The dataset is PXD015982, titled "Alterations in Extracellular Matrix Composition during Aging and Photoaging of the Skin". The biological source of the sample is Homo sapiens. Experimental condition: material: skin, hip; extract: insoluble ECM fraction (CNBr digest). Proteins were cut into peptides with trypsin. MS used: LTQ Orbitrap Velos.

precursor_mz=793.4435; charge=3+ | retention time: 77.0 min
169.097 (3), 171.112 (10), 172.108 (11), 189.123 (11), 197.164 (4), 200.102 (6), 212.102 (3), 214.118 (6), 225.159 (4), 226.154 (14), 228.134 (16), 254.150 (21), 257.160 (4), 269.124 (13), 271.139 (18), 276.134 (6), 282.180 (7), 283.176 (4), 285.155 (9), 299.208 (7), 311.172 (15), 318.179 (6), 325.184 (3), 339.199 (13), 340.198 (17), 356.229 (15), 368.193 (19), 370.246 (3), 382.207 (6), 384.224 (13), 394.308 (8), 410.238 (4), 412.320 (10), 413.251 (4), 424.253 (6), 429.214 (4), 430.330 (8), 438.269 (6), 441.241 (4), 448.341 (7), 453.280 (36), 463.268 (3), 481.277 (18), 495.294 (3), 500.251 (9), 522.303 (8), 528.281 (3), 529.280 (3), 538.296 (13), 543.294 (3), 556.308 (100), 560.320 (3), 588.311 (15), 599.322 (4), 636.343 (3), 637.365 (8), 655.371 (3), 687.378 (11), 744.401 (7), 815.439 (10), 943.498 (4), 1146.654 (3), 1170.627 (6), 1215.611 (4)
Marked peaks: y2 +LG (189.12), y7 (556.31), y8 +V (655.37), b3 +AAQ (271.14), b6 +FGL (588.31), b7 +V (687.38), b8 +G (744.40), b9 +A (815.44), b11 +AG (943.50), b14 +LGG (1170.63), y2-H2O (171.11), y3-H2O (228.13), y4-H2O (285.16), a6 (560.32), internal GAA (200.10), internal GVG (214.12), internal GVP (254.15), internal GVPG (311.17), internal FGL (318.18), internal PGVGG (368.19), internal PGVGGL (481.28)
Proposed sequence: AAQFGLVGAAGLGGLGVGGLGVPGVGGLG (0.90)
Modifications: none; Formula: C107H176N30O31; Theoretical neutral mass: 2377.3118 Da; Explained intensity: 50%; Bonds covered: 10 of 28; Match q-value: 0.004; Species: Homo sapiens; Measured neutral mass: 2377.309 Da